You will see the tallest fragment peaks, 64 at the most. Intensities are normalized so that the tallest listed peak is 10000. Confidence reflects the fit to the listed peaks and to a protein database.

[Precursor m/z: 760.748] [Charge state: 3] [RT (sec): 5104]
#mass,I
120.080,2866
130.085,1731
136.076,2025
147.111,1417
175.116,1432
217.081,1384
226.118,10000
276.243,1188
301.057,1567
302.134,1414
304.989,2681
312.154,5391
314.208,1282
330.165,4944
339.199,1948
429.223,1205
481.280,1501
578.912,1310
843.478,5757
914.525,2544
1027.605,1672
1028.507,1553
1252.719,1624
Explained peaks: 147.111 -> y1 | 843.478 -> y8 | 914.525 -> y9 | 1027.605 -> y10 | 1252.719 -> y12 | 217.081 -> b2 | 330.165 -> b3 | 1028.507 -> b10 | 130.085 -> y1-NH3 | 312.154 -> b3-H2O | 226.118 -> int PQ | 302.134 -> int TEA | 339.199 -> int PQL
Putative peptide: N[+0.9840]TLVTEAVQAPQLAAEAVNVIK 0.90
Modified residues: deamidation on N1 | Formula: C100H170N26O34 | Share of listed intensity explained: 71% | From protein: H/ACA ribonucleoprotein complex subunit DKC1 (Dkc1, Q9ESX5) | Taxon: Mus musculus | Measured neutral mass: 2279.222 Da | Order not fixed by the main ion series: N1-T2, V4-A10, P11-Q12, A15-I21

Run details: Sample: Mus musculus. The sample: material: male germ cells; fraction: fraction 3. The protease here was trypsin. Run on Q Exactive HF, fragmented with HCD.